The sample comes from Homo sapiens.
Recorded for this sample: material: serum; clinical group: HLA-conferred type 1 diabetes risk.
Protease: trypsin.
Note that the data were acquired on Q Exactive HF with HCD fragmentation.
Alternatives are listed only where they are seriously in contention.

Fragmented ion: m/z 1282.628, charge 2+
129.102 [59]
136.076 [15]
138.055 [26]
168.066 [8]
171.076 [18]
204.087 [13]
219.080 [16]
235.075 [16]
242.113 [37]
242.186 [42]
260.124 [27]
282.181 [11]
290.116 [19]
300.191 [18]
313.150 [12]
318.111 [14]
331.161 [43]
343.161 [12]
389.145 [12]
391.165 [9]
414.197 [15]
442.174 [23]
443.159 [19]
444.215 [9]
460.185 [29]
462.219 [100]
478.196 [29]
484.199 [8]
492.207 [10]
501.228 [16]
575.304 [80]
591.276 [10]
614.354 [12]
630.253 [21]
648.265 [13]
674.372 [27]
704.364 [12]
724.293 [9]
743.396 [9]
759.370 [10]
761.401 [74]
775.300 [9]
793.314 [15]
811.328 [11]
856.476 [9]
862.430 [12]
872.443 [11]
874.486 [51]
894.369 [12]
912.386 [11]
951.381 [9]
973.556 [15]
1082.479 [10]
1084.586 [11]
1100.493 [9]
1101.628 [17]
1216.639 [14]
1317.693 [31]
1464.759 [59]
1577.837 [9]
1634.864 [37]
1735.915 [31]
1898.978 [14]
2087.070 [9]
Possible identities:
- STAAM[Oxidation]STYTGIFTDQVLSVLKGEE - 99%
Matched intensity: 76%; From protein: Apolipoprotein C-II (APOC2, P02655); Location: 78-101; Species: Homo sapiens; Precursor neutral mass: 2563.241 Da; Order taken from the database: S1-A3, S6-T7, K21-E24
Explained peaks: 462.219 y4, 575.304 y5, 761.401 y7, 1464.759 y13, 874.486 y8, 331.161 b4, 242.186 LK internal, 242.113 b3-H2O, 1634.864 y15, 1735.915 y16, 1317.693 y12, 460.185 b5-H2O, 478.196 b5, 260.124 b3, 674.372 y6, 290.116 AAM[Oxidation] internal, 300.191 VLS internal, 171.076 b2-H2O, 1101.628 y10, 501.228 b6-CH4SO, 235.075 M[Oxidation]S internal, 219.080 AM[Oxidation] internal, 973.556 y9, 136.076 Y immonium, 414.197 b5-CH4SO, 1216.639 y11, 1898.978 y17, 648.265 b7-H2O, 343.161 DQV internal, 313.150 b4-H2O, 1084.586 y10-NH3, 811.328 b8-H2O, 282.181 VLS-H2O internal, 912.386 b9-H2O, 1082.479 b11-H2O, 492.207 FTDQ internal, 1577.837 y14, 1100.493 b11, 2087.070 y19, 444.215 y4-H2O, 391.165 TAAM[Oxidation] internal, 856.476 y8-H2O, 743.396 y7-H2O